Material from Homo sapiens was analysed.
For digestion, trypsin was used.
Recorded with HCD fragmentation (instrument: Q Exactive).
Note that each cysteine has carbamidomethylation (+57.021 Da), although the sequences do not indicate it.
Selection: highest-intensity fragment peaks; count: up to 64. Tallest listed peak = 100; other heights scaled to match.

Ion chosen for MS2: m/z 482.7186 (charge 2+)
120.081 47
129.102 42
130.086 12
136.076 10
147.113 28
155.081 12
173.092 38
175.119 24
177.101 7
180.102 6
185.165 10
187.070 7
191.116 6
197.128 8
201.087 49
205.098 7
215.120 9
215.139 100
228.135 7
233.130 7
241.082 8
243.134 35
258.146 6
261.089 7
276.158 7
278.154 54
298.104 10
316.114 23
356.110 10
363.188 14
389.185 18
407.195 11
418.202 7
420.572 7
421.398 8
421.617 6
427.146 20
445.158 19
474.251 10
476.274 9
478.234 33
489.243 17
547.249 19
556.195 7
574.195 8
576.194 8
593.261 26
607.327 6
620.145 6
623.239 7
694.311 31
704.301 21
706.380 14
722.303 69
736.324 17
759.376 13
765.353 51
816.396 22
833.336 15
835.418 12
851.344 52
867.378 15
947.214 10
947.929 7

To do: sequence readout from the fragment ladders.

Converting the precursor at m/z 482.7186 (2+) to neutral mass gives 963.423 Da.

y ions, from the C-terminus, starting at water plus a proton (19.018):
y1 147.113: +128.095 = K
y2 278.154: +131.041 = M
y3 407.195: +129.041 = E
y4 478.234: +71.039 = A
y5 593.261: +115.027 = D
y6 722.303: +129.042 = E
y7 851.344: +129.041 = E
The gap from the last y ion to the whole peptide (MH+) is 113.09, which corresponds to L/I

The assignment is LEEDAEMK, and calculation gives its mass as 963.422 Da. Telling L from I takes more than these masses.

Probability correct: 0.99
Peak annotations:
* 215.14 = a2
* 722.30 = y6
* 278.15 = y2
* 851.34 = y7
* 129.10 = y1-H2O
* 243.13 = b2
* 478.23 = y4
* 147.11 = y1
* 593.26 = y5
* 316.11 = internal EDA
* 445.16 = internal EEDA
* 389.19 = y3-H2O
* 833.34 = y7-H2O
* 130.09 = y1-NH3
* 407.20 = y3
* 298.10 = internal EDA-H2O